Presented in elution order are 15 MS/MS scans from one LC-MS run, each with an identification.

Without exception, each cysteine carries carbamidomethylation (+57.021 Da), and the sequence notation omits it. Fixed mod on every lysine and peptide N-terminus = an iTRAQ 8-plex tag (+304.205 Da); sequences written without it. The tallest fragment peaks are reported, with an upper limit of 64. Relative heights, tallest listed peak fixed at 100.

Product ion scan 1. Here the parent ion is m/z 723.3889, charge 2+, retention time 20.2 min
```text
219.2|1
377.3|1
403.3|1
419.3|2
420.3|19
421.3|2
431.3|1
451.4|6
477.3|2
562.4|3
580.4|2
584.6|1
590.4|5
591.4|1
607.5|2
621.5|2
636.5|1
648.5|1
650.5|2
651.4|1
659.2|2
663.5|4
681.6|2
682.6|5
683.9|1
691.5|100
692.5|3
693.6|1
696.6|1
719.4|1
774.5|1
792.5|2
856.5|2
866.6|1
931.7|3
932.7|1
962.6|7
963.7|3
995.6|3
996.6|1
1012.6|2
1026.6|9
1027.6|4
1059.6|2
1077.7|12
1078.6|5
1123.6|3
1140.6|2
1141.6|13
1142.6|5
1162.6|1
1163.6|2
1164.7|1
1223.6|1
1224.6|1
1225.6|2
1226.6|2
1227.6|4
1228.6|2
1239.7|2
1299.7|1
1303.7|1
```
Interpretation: DGLEM(ox)EK, probability 90%
Precursor mass error: -4.2 ppm
Share of listed intensity explained: 56%
Cleavages seen: 5 of 6
Observed mass: 1444.763 Da
Fragment annotation:
- 451.4: y(1)
- 580.4: y(2)
- 1026.6: y(6)
- 420.3: b(1)
- 477.3: b(2)
- 590.4: b(3)
- 995.6: b(6)
- 691.5: a(4)
- 421.3: b(1) isotope
- 591.4: b(3) isotope
- 996.6: b(6) isotope
- 1027.6: y(6) isotope

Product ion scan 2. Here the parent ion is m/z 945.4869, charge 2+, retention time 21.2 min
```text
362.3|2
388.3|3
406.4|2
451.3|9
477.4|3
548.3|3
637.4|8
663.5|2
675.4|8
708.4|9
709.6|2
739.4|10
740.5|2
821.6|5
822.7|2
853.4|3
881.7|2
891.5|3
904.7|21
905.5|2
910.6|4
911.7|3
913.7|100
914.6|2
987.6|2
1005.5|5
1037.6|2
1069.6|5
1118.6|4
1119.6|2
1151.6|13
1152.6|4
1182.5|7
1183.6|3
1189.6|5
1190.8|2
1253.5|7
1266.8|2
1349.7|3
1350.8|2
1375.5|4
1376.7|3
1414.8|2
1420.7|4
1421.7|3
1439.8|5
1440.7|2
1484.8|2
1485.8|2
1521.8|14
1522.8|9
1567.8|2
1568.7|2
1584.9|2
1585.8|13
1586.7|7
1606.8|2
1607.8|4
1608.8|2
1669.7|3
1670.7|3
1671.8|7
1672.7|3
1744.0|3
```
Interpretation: TAM(ox)DNSEIAGEK, probability 99%
Precursor mass error: -3.7 ppm
Share of listed intensity explained: 29%
Cleavages seen: 9 of 11
From protein: MICOS complex subunit Mic60 (Immt, Q3KR86)
Position in protein: 210-221
Observed mass: 1888.959 Da
Fragment annotation:
- 451.3: y(1)
- 637.4: y(3)
- 708.4: y(4)
- 821.6: y(5)
- 1037.6: y(7)
- 1151.6: y(8)
- 1266.8: y(9)
- 1484.8: y(11)
- 406.4: b(1)
- 477.4: b(2)
- 739.4: b(4)
- 853.4: b(5)
- 1069.6: b(7)
- 1182.5: b(8)
- 1253.5: b(9)
- 1439.8: b(11)
- 709.6: y(4) isotope
- 740.5: b(4) isotope
- 822.7: y(5) isotope
- 1152.6: y(8) isotope
- 1183.6: b(8) isotope
- 1440.7: b(11) isotope
- 1485.8: y(11) isotope

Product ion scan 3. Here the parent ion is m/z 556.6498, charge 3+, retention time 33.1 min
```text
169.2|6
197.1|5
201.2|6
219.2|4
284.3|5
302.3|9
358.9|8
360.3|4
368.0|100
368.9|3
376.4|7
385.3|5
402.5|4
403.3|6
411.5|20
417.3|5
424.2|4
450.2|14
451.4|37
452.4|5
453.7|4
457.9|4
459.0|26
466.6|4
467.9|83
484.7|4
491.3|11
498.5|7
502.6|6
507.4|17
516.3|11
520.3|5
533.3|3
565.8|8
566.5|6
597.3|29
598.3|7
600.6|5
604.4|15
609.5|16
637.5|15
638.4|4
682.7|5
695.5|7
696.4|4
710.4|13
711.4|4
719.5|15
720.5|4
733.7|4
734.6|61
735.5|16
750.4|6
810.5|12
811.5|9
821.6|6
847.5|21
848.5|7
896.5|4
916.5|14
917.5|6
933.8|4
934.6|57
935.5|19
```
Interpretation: ADIDQSPVSK, probability 99%
Precursor mass error: -4.5 ppm
Share of listed intensity explained: 70%
Cleavages seen: 8 of 9
From protein: Peptidyl-prolyl cis-trans isomerase G (Ppig, O55035)
Position in protein: 680-689
Observed mass: 1666.928 Da
Fragment annotation:
- 451.4: y(1)
- 637.5: y(3)
- 734.6: y(4)
- 368.0: y(4)++
- 821.6: y(5)
- 411.5: y(5)++
- 376.4: b(1)
- 491.3: b(2)
- 604.4: b(3)
- 719.5: b(4)
- 847.5: b(5)
- 934.6: b(6)
- 467.9: b(6)++
- 516.3: b(7)++
- 609.5: b(9)++
- 916.5: b(6)-H2O
- 459.0: b(6)-H2O++
- 507.4: b(7)-H2O++
- 452.4: y(1) isotope
- 638.4: y(3) isotope
- 720.5: b(4) isotope
- 735.5: y(4) isotope
- 848.5: b(5) isotope
- 935.5: b(6) isotope

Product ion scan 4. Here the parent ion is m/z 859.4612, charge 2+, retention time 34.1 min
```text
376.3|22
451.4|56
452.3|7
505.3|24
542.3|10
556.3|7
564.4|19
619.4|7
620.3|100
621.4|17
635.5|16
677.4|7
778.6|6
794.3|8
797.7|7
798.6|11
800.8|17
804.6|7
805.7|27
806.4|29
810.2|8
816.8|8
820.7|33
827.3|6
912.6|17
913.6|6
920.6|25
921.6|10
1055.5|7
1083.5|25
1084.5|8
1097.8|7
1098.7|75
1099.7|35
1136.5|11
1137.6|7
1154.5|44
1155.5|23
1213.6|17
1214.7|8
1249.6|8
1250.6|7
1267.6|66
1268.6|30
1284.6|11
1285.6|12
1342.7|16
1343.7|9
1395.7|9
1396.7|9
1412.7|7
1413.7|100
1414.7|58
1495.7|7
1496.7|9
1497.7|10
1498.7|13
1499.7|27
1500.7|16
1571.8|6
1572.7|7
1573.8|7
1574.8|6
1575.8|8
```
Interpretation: AEDGENYAIK, probability 99%
Precursor mass error: -3.8 ppm
Share of listed intensity explained: 60%
Cleavages seen: 9 of 9
Observed mass: 1716.908 Da
Fragment annotation:
- 451.4: y(1)
- 564.4: y(2)
- 635.5: y(3)
- 798.6: y(4)
- 912.6: y(5)
- 1098.7: y(7)
- 1213.6: y(8)
- 1342.7: y(9)
- 376.3: b(1)
- 505.3: b(2)
- 620.3: b(3)
- 677.4: b(4)
- 806.4: b(5)
- 920.6: b(6)
- 1083.5: b(7)
- 1154.5: b(8)
- 1267.6: b(9)
- 1136.5: b(8)-H2O
- 1249.6: b(9)-H2O
- 1055.5: a(7)
- 452.3: y(1) isotope
- 621.4: b(3) isotope
- 913.6: y(5) isotope
- 921.6: b(6) isotope
- 1084.5: b(7) isotope
- 1099.7: y(7) isotope
- 1155.5: b(8) isotope
- 1214.7: y(8) isotope
- 1268.6: b(9) isotope
- 1343.7: y(9) isotope

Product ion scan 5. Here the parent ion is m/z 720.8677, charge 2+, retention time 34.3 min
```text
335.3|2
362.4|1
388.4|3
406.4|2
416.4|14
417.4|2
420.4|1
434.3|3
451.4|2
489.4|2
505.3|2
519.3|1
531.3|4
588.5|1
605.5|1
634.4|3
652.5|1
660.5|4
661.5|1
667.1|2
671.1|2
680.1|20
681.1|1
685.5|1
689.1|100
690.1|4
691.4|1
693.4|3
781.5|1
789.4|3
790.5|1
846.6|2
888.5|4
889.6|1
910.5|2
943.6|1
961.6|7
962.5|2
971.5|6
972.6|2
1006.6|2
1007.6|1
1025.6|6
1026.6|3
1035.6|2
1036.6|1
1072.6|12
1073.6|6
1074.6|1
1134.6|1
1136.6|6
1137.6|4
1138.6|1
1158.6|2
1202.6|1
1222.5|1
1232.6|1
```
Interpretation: TM(ox)VEEDLQR, probability 90%
Precursor mass error: -1.7 ppm
Share of listed intensity explained: 17%
Cleavages seen: 5 of 8
From protein: Golgin A3 (Golga3, D3ZLD5)
Position in protein: 660-668
Observed mass: 1439.721 Da
Fragment annotation:
- 416.4: y(3)
- 531.3: y(4)
- 660.5: y(5)
- 789.4: y(6)
- 888.5: y(7)
- 1025.6: b(6)
- 634.4: b(3)-H2O
- 417.4: y(3) isotope
- 661.5: y(5) isotope
- 790.5: y(6) isotope
- 889.6: y(7) isotope
- 1026.6: b(6) isotope

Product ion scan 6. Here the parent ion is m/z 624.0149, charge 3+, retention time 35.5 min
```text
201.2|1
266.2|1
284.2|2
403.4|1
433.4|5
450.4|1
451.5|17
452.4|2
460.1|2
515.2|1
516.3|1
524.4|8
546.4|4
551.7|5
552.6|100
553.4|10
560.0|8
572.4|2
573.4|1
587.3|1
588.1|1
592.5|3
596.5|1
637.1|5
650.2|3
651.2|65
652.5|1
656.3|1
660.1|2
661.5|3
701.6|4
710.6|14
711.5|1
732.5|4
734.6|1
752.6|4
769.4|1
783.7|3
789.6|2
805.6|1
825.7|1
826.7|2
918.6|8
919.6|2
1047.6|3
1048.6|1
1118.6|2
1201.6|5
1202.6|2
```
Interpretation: QLDAGEEATVTK, probability 99%
Precursor mass error: -4.1 ppm
Share of listed intensity explained: 84%
Cleavages seen: 9 of 11
Observed mass: 1869.023 Da
Fragment annotation:
- 451.5: y(1)
- 552.6: y(2)
- 752.6: y(4)
- 546.4: b(2)
- 661.5: b(3)
- 732.5: b(4)
- 789.6: b(5)
- 918.6: b(6)
- 460.1: b(6)++
- 1047.6: b(7)
- 524.4: b(7)++
- 560.0: b(8)++
- 660.1: b(10)++
- 1201.6: b(9)-H2O
- 651.2: b(10)-H2O++
- 701.6: b(11)-H2O++
- 710.6: b(11)++ or y(11)-H2O++
- 452.4: y(1) isotope
- 553.4: y(2) isotope
- 919.6: b(6) isotope
- 1048.6: b(7) isotope
- 1202.6: b(9)-H2O isotope

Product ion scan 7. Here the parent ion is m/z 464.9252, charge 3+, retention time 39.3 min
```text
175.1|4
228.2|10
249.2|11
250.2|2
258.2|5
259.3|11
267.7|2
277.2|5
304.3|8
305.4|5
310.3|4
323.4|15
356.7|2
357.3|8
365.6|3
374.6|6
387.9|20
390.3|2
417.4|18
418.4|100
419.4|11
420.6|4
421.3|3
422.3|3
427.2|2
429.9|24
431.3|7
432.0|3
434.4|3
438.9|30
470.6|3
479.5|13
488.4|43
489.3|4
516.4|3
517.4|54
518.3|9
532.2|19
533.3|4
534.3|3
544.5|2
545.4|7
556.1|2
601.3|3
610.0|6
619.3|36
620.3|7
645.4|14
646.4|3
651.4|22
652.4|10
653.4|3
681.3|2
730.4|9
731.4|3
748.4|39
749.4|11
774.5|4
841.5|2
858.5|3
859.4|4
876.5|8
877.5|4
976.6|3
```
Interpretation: IVQESDLER, probability 99%
Precursor mass error: -1.8 ppm
Share of listed intensity explained: 79%
Cleavages seen: 8 of 8
From protein: Alpha-1,3/1,6-mannosyltransferase ALG2 (Alg2, A6KJG8)
Position in protein: 287-295
Observed mass: 1391.754 Da
Fragment annotation:
- 175.1: y(1)
- 304.3: y(2)
- 417.4: y(3)
- 532.2: y(4)
- 619.3: y(5)
- 310.3: y(5)++
- 748.4: y(6)
- 876.5: y(7)
- 438.9: y(7)++
- 488.4: y(8)++
- 418.4: b(1)
- 517.4: b(2)
- 259.3: b(2)++
- 645.4: b(3)
- 323.4: b(3)++
- 774.5: b(4)
- 387.9: b(4)++
- 431.3: b(5)++
- 976.6: b(6)
- 545.4: b(7)++
- 610.0: b(8)++
- 730.4: y(6)-H2O
- 429.9: y(7)-H2O++
- 479.5: y(8)-H2O++
- 390.3: a(1)
- 419.4: b(1) isotope
- 518.3: b(2) isotope
- 533.3: y(4) isotope
- 620.3: y(5) isotope
- 646.4: b(3) isotope
- 731.4: y(6)-H2O isotope
- 749.4: y(6) isotope
- 877.5: y(7) isotope

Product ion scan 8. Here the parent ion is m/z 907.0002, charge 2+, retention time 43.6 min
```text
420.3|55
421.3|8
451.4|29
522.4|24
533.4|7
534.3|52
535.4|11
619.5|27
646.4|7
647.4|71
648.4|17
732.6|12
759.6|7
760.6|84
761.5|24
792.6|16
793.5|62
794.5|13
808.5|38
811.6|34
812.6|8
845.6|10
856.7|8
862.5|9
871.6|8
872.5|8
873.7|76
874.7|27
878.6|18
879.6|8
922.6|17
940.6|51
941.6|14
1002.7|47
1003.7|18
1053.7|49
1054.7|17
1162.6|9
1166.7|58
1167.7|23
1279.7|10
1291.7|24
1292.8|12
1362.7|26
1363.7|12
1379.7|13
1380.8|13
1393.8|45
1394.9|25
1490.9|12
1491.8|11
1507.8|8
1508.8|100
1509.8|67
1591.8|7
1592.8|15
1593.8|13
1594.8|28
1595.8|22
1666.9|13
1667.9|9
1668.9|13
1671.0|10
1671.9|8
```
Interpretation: DNILIECEAK, probability 99%
Precursor mass error: -3.0 ppm
Share of listed intensity explained: 69%
Cleavages seen: 9 of 9
From protein: Neurofascin (Nfasc, P97685)
Position in protein: 57-66
Observed mass: 1811.986 Da
Fragment annotation:
- 451.4: y(1)
- 522.4: y(2)
- 811.6: y(4)
- 940.6: y(5)
- 1053.7: y(6)
- 1166.7: y(7)
- 1279.7: y(8)
- 1393.8: y(9)
- 420.3: b(1)
- 534.3: b(2)
- 647.4: b(3)
- 760.6: b(4)
- 873.7: b(5)
- 1002.7: b(6)
- 1162.6: b(7)
- 1291.7: b(8)
- 1362.7: b(9)
- 793.5: y(4)-H2O
- 922.6: y(5)-H2O
- 856.7: b(5)-NH3
- 619.5: a(3)
- 732.6: a(4)
- 845.6: a(5)
- 421.3: b(1) isotope
- 535.4: b(2) isotope
- 648.4: b(3) isotope
- 761.5: b(4) isotope
- 812.6: y(4) isotope
- 874.7: b(5) isotope
- 941.6: y(5) isotope
- 1003.7: b(6) isotope
- 1054.7: y(6) isotope
- 1167.7: y(7) isotope
- 1292.8: b(8) isotope
- 1363.7: b(9) isotope
- 1394.9: y(9) isotope

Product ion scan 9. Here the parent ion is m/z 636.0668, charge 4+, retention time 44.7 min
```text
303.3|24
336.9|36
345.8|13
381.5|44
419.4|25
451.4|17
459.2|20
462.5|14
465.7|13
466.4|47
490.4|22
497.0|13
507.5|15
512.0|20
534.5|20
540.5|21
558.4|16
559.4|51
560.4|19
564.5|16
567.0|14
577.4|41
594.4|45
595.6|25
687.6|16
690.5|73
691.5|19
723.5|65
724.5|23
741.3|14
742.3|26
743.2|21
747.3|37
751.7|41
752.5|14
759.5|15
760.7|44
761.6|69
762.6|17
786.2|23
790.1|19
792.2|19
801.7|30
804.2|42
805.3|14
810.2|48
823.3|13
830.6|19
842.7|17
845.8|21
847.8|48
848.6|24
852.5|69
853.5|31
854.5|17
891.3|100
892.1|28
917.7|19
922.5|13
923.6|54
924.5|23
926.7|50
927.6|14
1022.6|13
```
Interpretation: NASLASSNNDLQVAEEQYQR, probability 99%
Precursor mass error: -1.1 ppm
Share of listed intensity explained: 64%
Cleavages seen: 15 of 19
From protein: Golgin A3 (Golga3, D3ZLD5)
Position in protein: 491-510
Observed mass: 2540.238 Da
Fragment annotation:
- 303.3: y(2)
- 466.4: y(3)
- 594.4: y(4)
- 723.5: y(5)
- 852.5: y(6)
- 923.6: y(7)
- 1022.6: y(8)
- 512.0: y(8)++
- 747.3: y(12)++
- 804.2: y(13)++
- 847.8: y(14)++
- 891.3: y(15)++
- 926.7: y(16)++
- 419.4: b(1)
- 490.4: b(2)
- 577.4: b(3)
- 690.5: b(4)
- 761.6: b(5)
- 760.7: b(12)++
- 810.2: b(13)++
- 845.8: b(14)++
- 559.4: b(3)-H2O
- 830.6: b(6)-H2O
- 687.6: b(11)-H2O++
- 462.5: y(7)++ or a(2)
- 917.7: y(16)-H2O++ or b(7)-H2O
- 691.5: b(4) isotope
- 724.5: y(5) isotope
- 762.6: b(5) isotope
- 853.5: y(6) isotope
- 924.5: y(7) isotope

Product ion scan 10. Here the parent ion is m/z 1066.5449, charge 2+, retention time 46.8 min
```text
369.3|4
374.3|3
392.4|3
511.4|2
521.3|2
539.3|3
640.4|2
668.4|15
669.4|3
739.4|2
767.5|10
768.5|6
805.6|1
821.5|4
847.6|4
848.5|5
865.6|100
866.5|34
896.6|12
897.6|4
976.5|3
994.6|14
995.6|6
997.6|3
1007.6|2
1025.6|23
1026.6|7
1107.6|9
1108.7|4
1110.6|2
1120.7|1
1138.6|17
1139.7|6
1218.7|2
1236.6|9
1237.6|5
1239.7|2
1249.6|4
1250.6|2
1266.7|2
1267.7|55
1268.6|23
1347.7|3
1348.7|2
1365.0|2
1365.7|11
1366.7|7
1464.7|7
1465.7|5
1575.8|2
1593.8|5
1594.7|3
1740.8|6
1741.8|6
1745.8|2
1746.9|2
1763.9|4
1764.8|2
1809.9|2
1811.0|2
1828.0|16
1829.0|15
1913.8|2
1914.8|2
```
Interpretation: SFEVEEIEPPNSTPPR, probability 99%
Precursor mass error: +0.6 ppm
Share of listed intensity explained: 87%
Cleavages seen: 9 of 15
From protein: Septin-9 (Septin9, Q9QZR6)
Position in protein: 12-27
Observed mass: 2131.075 Da
Fragment annotation:
- 369.3: y(3)
- 865.6: y(8)
- 994.6: y(9)
- 1107.6: y(10)
- 1236.6: y(11)
- 1365.7: y(12)
- 1464.7: y(13)
- 1593.8: y(14)
- 1740.8: y(15)
- 392.4: b(1)
- 668.4: b(3)
- 767.5: b(4)
- 896.6: b(5)
- 1025.6: b(6)
- 1138.6: b(7)
- 1267.7: b(8)
- 1763.9: b(13)
- 847.6: y(8)-H2O
- 848.5: y(8)-NH3
- 976.5: y(9)-H2O
- 1218.7: y(11)-H2O
- 1347.7: y(12)-H2O
- 521.3: b(2)-H2O
- 1007.6: b(6)-H2O
- 1120.7: b(7)-H2O
- 1249.6: b(8)-H2O
- 1745.8: b(13)-H2O
- 511.4: a(2)
- 640.4: a(3)
- 739.4: a(4)
- 997.6: a(6)
- 1110.6: a(7)
- 669.4: b(3) isotope
- 866.5: y(8) isotope
- 897.6: b(5) isotope
- 995.6: y(9) isotope
- 1026.6: b(6) isotope
- 1108.7: y(10) isotope
- 1139.7: b(7) isotope
- 1237.6: y(11) isotope
- 1250.6: b(8)-H2O isotope
- 1268.6: b(8) isotope
- 1366.7: y(12) isotope
- 1465.7: y(13) isotope
- 1594.7: y(14) isotope
- 1741.8: y(15) isotope
- 1764.8: b(13) isotope

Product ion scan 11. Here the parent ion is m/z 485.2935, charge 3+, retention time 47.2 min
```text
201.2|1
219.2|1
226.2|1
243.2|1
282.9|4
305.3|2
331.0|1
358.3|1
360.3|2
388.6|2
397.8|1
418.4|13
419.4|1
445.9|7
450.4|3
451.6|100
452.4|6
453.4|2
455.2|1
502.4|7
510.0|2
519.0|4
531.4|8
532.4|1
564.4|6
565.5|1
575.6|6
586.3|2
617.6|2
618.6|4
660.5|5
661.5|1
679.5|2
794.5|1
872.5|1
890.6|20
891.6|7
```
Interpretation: ILEDDLK, probability 99%
Precursor mass error: -4.3 ppm
Share of listed intensity explained: 81%
Cleavages seen: 5 of 6
From protein: ATP-binding cassette sub-family E member 1 (Abce1, A6IYH8)
Position in protein: 159-165
Observed mass: 1452.859 Da
Fragment annotation:
- 451.6: y(1)
- 564.4: y(2)
- 282.9: y(2)++
- 794.5: y(4)
- 519.0: y(6)++
- 418.4: b(1)
- 531.4: b(2)
- 660.5: b(3)
- 890.6: b(5)
- 445.9: b(5)++
- 502.4: b(6)++
- 419.4: b(1) isotope
- 532.4: b(2) isotope
- 565.5: y(2) isotope
- 661.5: b(3) isotope
- 891.6: b(5) isotope

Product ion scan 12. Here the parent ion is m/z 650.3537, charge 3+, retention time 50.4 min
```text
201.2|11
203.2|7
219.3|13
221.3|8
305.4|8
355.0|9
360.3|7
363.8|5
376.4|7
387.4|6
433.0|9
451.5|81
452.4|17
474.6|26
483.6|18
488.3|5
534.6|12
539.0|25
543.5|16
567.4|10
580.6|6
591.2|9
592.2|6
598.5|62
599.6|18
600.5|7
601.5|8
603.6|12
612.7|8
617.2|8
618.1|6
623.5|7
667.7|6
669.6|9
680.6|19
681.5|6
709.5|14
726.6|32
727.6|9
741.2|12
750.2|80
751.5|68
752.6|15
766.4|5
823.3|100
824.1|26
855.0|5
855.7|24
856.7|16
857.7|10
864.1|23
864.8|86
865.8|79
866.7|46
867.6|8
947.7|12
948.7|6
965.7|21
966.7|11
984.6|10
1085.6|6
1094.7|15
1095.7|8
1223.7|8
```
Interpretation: FDLALTEEQM(ox)K, probability 99%
Precursor mass error: -2.3 ppm
Share of listed intensity explained: 63%
Cleavages seen: 9 of 10
From protein: Large ribosomal subunit protein bL19m (Mrpl19, A6IAH2)
Position in protein: 245-255
Observed mass: 1948.039 Da
Fragment annotation:
- 451.5: y(1)
- 598.5: y(2)
- 726.6: y(3)
- 363.8: y(3)++
- 855.7: y(4)
- 984.6: y(5)
- 1085.6: y(6)
- 543.5: y(6)++
- 567.4: b(2)
- 680.6: b(3)
- 751.5: b(4)
- 376.4: b(4)++
- 864.8: b(5)
- 433.0: b(5)++
- 965.7: b(6)
- 483.6: b(6)++
- 1094.7: b(7)
- 1223.7: b(8)
- 612.7: b(8)++
- 750.2: b(10)++
- 709.5: y(3)-NH3
- 534.6: y(6)-H2O++
- 947.7: b(6)-H2O
- 474.6: b(6)-H2O++
- 539.0: b(7)-H2O++
- 603.6: b(8)-H2O++
- 667.7: b(9)-H2O++
- 741.2: b(10)-H2O++ or y(10)-NH3++
- 599.6: y(2) isotope
- 681.5: b(3) isotope
- 727.6: y(3) isotope
- 752.6: b(4) isotope
- 856.7: y(4) isotope
- 948.7: b(6)-H2O isotope
- 966.7: b(6) isotope
- 1095.7: b(7) isotope

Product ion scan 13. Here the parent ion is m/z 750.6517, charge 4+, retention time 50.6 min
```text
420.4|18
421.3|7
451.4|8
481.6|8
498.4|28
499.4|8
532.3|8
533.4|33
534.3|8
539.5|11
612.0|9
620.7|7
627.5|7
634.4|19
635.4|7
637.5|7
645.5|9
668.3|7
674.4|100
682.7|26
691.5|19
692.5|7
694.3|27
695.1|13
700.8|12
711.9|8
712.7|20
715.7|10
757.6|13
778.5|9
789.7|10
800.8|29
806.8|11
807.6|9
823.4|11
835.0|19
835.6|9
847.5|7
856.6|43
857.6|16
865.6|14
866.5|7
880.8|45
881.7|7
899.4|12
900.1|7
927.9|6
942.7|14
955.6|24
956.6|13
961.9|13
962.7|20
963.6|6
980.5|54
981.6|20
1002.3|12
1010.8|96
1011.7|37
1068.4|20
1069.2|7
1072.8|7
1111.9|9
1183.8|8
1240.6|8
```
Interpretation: DITGSSDPYCIVKVDNEPIIR, probability 99%
Precursor mass error: -3.9 ppm
Share of listed intensity explained: 70%
Cleavages seen: 15 of 20
Observed mass: 2998.578 Da
Fragment annotation:
- 498.4: y(4)
- 627.5: y(5)
- 856.6: y(7)
- 955.6: y(8)
- 800.8: y(11)++
- 880.8: y(12)++
- 1010.8: y(14)++
- 674.4: y(14)+++
- 1068.4: y(15)++
- 712.7: y(15)+++
- 1111.9: y(16)++
- 1183.8: y(18)++
- 789.7: y(18)+++
- 823.4: y(19)+++
- 420.4: b(1)
- 533.4: b(2)
- 634.4: b(3)
- 691.5: b(4)
- 778.5: b(5)
- 865.6: b(6)
- 980.5: b(7)
- 1240.6: b(9)
- 700.8: b(10)++
- 757.6: b(11)++
- 806.8: b(12)++
- 1072.8: b(14)++
- 847.5: b(6)-H2O
- 421.3: b(1) isotope
- 499.4: y(4) isotope
- 534.3: b(2) isotope
- 635.4: b(3) isotope
- 692.5: b(4) isotope
- 857.6: y(7) isotope
- 866.5: b(6) isotope
- 956.6: y(8) isotope
- 981.6: b(7) isotope

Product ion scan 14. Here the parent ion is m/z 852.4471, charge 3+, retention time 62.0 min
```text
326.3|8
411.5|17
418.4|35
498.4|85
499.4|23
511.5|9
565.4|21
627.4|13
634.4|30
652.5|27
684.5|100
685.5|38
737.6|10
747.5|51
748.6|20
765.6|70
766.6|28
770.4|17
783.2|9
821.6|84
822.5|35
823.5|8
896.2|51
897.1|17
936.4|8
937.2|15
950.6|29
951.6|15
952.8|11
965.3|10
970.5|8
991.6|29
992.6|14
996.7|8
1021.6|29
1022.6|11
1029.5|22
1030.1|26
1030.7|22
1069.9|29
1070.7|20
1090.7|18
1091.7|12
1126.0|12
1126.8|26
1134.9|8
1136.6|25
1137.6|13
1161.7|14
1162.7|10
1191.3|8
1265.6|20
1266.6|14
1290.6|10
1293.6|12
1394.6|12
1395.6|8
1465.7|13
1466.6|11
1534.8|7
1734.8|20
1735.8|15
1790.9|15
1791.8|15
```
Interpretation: LFSIPEVAEEDAEHGEPLLR, probability 99%
Precursor mass error: -1.1 ppm
Share of listed intensity explained: 85%
Cleavages seen: 17 of 19
From protein: RIMS binding protein 2 (Rimbp2, D4A2L1)
Position in protein: 836-855
Observed mass: 2554.319 Da
Fragment annotation:
- 498.4: y(4)
- 627.4: y(5)
- 684.5: y(6)
- 821.6: y(7)
- 411.5: y(7)++
- 950.6: y(8)
- 1021.6: y(9)
- 511.5: y(9)++
- 1136.6: y(10)
- 1265.6: y(11)
- 1394.6: y(12)
- 1465.7: y(13)
- 783.2: y(14)++
- 1790.9: y(16)
- 896.2: y(16)++
- 1069.9: y(19)++
- 418.4: b(1)
- 565.4: b(2)
- 652.5: b(3)
- 765.6: b(4)
- 991.6: b(6)
- 1090.7: b(7)
- 1161.7: b(8)
- 1534.8: b(11)
- 1734.8: b(13)
- 936.4: b(14)++
- 965.3: b(15)++
- 1029.5: b(16)++
- 1134.9: b(18)++
- 1191.3: b(19)++
- 634.4: b(3)-H2O
- 747.5: b(4)-H2O
- 737.6: a(4)
- 499.4: y(4) isotope
- 685.5: y(6) isotope
- 748.6: b(4)-H2O isotope
- 766.6: b(4) isotope
- 822.5: y(7) isotope
- 951.6: y(8) isotope
- 992.6: b(6) isotope
- 1022.6: y(9) isotope
- 1091.7: b(7) isotope
- 1137.6: y(10) isotope
- 1162.7: b(8) isotope
- 1266.6: y(11) isotope
- 1395.6: y(12) isotope
- 1466.6: y(13) isotope
- 1735.8: b(13) isotope
- 1791.8: y(16) isotope

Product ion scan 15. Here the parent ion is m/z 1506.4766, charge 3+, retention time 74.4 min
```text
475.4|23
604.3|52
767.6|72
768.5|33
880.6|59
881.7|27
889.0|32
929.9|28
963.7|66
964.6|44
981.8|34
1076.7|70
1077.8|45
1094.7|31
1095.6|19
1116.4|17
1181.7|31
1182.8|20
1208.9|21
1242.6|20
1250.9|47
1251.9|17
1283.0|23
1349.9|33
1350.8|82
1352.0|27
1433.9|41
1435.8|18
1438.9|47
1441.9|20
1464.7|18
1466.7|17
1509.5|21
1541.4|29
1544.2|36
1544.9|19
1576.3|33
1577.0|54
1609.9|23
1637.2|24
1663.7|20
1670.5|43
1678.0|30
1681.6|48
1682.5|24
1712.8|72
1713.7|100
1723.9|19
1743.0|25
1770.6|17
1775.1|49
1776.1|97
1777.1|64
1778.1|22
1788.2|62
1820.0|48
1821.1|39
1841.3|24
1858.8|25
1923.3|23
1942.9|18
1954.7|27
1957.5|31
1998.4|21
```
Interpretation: AVEYLTLSSVASTDVLATVLEEM(ox)PPFPERESSILAK, probability 90%
Precursor mass error: -1.0 ppm
Share of listed intensity explained: 46%
Cleavages seen: 14 of 35
From protein: AP-2 complex subunit alpha (Ap2a1, A0A8I6A4J2)
Position in protein: 615-650
Observed mass: 4516.408 Da
Fragment annotation:
- 1433.9: y(10)
- 1678.0: y(12)
- 1775.1: y(13)
- 1283.0: y(20)++
- 1576.3: y(26)++
- 1712.8: y(29)++
- 1820.0: y(31)++
- 1957.5: y(33)++
- 475.4: b(2)
- 604.3: b(3)
- 767.6: b(4)
- 880.6: b(5)
- 981.8: b(6)
- 1094.7: b(7)
- 1181.7: b(8)
- 1438.9: b(11)
- 1998.4: b(34)++
- 963.7: b(6)-H2O
- 1076.7: b(7)-H2O
- 1349.9: b(10)-H2O
- 1723.9: b(14)-H2O
- 768.5: b(4) isotope
- 881.7: b(5) isotope
- 964.6: b(6)-H2O isotope
- 1077.8: b(7)-H2O isotope
- 1095.6: b(7) isotope
- 1182.8: b(8) isotope

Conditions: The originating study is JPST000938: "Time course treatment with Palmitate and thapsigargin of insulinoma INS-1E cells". The material is from Rattus rattus. Sample details: material: INS-1E insulinoma cells; strain: INS-1E. Proteolytic enzyme: trypsin. For these measurements the instrument was LTQ Orbitrap Velos and fragmentation was done by CID. MS2 resolution: low (0.5 m/z tolerance).